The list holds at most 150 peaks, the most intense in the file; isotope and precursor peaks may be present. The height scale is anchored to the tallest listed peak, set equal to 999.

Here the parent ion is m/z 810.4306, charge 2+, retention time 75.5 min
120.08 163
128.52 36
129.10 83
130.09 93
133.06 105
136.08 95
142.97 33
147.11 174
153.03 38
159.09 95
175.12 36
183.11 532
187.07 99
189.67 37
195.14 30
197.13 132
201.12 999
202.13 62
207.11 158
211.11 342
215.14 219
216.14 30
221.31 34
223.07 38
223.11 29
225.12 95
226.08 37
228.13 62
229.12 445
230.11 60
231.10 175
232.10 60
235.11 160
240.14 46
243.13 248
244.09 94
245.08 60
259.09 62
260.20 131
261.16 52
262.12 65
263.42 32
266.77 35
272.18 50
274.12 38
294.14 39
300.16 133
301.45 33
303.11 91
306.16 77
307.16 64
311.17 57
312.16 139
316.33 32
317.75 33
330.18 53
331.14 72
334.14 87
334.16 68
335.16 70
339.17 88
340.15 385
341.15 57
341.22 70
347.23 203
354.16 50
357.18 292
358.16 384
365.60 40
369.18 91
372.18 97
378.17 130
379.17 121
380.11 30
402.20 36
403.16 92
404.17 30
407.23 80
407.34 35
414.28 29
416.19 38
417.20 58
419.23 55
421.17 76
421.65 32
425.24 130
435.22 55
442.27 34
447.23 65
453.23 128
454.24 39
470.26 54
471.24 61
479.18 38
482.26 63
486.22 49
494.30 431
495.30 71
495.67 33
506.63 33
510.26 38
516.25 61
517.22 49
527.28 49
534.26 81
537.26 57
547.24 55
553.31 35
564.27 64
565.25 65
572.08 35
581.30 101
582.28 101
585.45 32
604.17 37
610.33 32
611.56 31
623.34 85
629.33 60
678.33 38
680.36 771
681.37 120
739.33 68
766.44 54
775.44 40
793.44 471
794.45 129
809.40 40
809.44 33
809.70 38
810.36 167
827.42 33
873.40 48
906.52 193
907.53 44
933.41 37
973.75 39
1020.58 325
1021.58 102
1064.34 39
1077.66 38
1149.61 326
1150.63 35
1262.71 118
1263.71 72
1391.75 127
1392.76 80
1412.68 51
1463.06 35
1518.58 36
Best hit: EVELENLLGEFSIK (99%)
Elemental formula: C73H118N16O25; Monoisotopic mass: 1618.8454 Da; Matched intensity: 61%; Bond coverage: 12 of 13; Taxon: Homo sapiens; Observed mass: 1618.847 Da; Order not fixed by the main ion series: E1-V2
Fragment matches:
| m/z | ion |
|---|---|
| 147.11 | y1 |
| 260.20 | y2 |
| 347.23 | y3 |
| 494.30 | y4 |
| 623.34 | y5 |
| 680.36 | y6 |
| 793.44 | y7 |
| 906.52 | y8 |
| 1020.58 | y9 |
| 1149.61 | y10 |
| 1391.75 | y12 |
| 229.12 | b2 |
| 358.16 | b3 |
| 471.24 | b4 |
| 827.42 | b7 |
| 129.10 | y1-H2O |
| 130.09 | y1-NH3 |
| 775.44 | y7-H2O |
| 211.11 | b2-H2O |
| 340.15 | b3-H2O |
| 453.23 | b4-H2O |
| 582.28 | b5-H2O |
| 201.12 | a2 |
| 187.07 | int. GE |
| 207.11 | int. FS-CO |
| 215.14 | int. EL-CO |
| 225.12 | int. EL-H2O |
| 226.08 | int. EN-H2O |
| 228.13 | int. NL |
| 235.11 | int. FS |
| 243.13 | int. EL |
| 244.09 | int. EN |
| 300.16 | int. LGE |
| 334.14 | int. GEF |
| 339.17 | int. LEN-H2O |
| 341.22 | int. NLL |
| 354.16 | int. ELE-H2O |
| 357.18 | int. LEN |
| 372.18 | int. ELE |
| 421.17 | int. GEFS |
| 447.23 | int. LGEF |
| 470.26 | int. LENL |
| 486.22 | int. ELEN |
| 120.08 | imm. F |
| 202.13 | a2 isotope |
| 216.14 | int. EL-CO isotope |
| 341.15 | b3-H2O isotope |
| 454.24 | b4-H2O isotope |
| 495.30 | y4 isotope |
| 681.37 | y6 isotope |
| 794.45 | y7 isotope |
| 907.53 | y8 isotope |
| 1021.58 | y9 isotope |
| 1392.76 | y12 isotope |

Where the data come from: Taxon: Homo sapiens. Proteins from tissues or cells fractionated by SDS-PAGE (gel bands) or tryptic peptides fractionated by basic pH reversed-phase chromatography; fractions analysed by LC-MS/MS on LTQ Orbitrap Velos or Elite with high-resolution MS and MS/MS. The sample: clinical group: histologically normal; time: adult; material: monocytes; extract: basic reversed-phase peptide fractionation; method: basic reversed-phase fractionation, LTQ Orbitrap Elite; fraction: 23. The data were collected using HCD fragmentation.